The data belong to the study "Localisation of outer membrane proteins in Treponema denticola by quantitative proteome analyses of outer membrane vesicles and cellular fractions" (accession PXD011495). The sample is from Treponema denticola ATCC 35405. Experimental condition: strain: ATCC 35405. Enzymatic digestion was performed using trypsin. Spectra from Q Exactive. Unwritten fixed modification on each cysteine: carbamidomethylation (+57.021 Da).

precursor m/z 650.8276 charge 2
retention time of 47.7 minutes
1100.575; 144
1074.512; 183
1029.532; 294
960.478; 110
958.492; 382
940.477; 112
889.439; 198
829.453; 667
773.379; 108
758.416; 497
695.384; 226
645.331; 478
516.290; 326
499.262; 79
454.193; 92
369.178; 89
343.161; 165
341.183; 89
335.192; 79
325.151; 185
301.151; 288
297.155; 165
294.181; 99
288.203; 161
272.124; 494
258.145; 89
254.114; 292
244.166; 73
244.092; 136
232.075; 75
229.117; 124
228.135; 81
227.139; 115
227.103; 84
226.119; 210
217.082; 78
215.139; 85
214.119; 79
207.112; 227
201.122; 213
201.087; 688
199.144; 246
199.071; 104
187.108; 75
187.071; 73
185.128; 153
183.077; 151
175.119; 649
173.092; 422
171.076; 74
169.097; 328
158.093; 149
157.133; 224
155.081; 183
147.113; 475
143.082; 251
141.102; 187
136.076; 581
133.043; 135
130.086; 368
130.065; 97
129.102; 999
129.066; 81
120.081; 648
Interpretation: EAAAEAIENNIR
Est. probability: 99%
Formula: C53H89N17O21
Monoisotopic mass: 1299.6419 Da
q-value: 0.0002
From protein: Type I restriction enzyme endonuclease subunit (hsdR-1, Q73QS7)
Protein's organism: Treponema denticola
Precursor neutral mass: 1299.641 Da
What each peak is:
- AA internal, 143.082
- AI-28 internal, 157.133
- y1-17, 158.093
- a2, 173.092
- y1, 175.119
- b2-18, 183.077
- AI internal, 185.128
- b2, 201.087
- AAA internal, 214.119
- NI internal, 228.135
- EN internal, 244.092
- b3-18, 254.114
- b3, 272.124
- y2, 288.203
- b4-18, 325.151
- b4, 343.161
- b5-18, 454.193
- y4-17, 499.262
- y4, 516.290
- y5, 645.331
- y6, 758.416
- y7, 829.453
- y8-18, 940.477
- y8, 958.492
- y9, 1029.532
- y10, 1100.575